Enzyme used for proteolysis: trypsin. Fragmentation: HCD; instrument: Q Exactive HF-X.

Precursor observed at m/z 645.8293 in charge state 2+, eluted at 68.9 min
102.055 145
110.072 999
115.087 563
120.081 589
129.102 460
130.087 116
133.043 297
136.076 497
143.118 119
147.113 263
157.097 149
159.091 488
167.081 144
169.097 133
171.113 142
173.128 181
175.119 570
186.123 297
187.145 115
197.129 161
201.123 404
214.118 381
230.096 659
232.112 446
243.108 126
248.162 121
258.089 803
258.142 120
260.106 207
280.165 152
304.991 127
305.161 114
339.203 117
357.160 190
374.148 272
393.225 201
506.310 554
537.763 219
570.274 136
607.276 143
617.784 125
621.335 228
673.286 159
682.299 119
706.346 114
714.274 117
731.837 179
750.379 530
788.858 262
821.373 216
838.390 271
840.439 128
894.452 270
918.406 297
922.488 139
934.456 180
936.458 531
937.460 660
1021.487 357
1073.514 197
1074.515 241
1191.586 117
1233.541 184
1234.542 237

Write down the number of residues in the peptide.
12 residues.

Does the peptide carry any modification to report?
No reportable modification.

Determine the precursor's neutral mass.
The value is 1289.644 Da, the product of (m/z − 1.00728) and 2.

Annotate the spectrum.
m/z 147.113: y1+ +K
m/z 607.276: y5+
m/z 706.346: y6+ +V
m/z 821.373: y7+ +D
m/z 934.456: y8+ +L
m/z 1021.487: y9+ +S
m/z 1191.586: y11+ +GL
m/z 157.097: b2+ +VG
m/z 1073.514: b10+
m/z 130.087: y1-NH3+
m/z 201.123: y2-NH3+
m/z 339.203: b4-H2O+
m/z 129.102: a2+
m/z 102.055: Imm-E
m/z 1074.515: b10+ iso1

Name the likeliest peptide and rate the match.
VGLSLDVEMEAK, fairly high, 90%